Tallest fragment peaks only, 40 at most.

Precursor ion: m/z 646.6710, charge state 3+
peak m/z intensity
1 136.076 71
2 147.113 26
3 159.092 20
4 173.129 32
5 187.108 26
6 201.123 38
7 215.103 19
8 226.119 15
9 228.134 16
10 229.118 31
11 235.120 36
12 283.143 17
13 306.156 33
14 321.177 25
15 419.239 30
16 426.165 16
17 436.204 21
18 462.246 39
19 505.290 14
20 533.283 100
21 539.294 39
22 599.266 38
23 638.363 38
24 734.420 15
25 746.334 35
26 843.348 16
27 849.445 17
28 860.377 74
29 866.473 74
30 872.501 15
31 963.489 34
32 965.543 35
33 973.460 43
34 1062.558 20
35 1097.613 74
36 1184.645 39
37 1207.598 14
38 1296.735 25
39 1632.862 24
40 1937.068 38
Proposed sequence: KNPQAVLDVLNFYDSSK
Est. probability: 99%
Other possibilities: nothing close
Chemical formula: C87H136N22O28
Calculated monoisotopic mass: 1936.9894 Da
Intensity explained: 55%
Backbone bonds with an ion: 10 of 16
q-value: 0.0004
From protein: non-specific serine/threonine protein kinase (NEMVEDRAFT_v1g216329, A7SRJ0)
Organism: Nematostella vectensis
Precursor neutral mass: 1936.991 Da
Fragment annotation: 136.076 [Y immonium], 147.113 [y1], 187.108 [internal DV-CO], 201.123 [internal LD-CO], 215.103 [internal DV], 226.119 [b2-NH3], 228.134 [internal LN], 229.118 [internal LD], 321.177 [y3], 426.165 [internal FYD], 436.204 [y4], 539.294 [b5], 599.266 [y5], 638.363 [b6], 734.420 [b7-NH3], 746.334 [y6], 843.348 [y7-NH3], 849.445 [b8-NH3], 860.377 [y7], 866.473 [b8], 965.543 [b9], 973.460 [y8]

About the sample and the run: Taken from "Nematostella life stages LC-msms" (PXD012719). This one is from Nematostella vectensis. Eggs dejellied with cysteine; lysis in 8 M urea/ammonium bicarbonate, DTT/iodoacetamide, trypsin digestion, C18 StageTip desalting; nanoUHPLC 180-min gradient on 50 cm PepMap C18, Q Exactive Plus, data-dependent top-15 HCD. Enzyme: trypsin. Peaks come from MaxQuant's processed lists, in which most multiply charged fragments are given as 1+.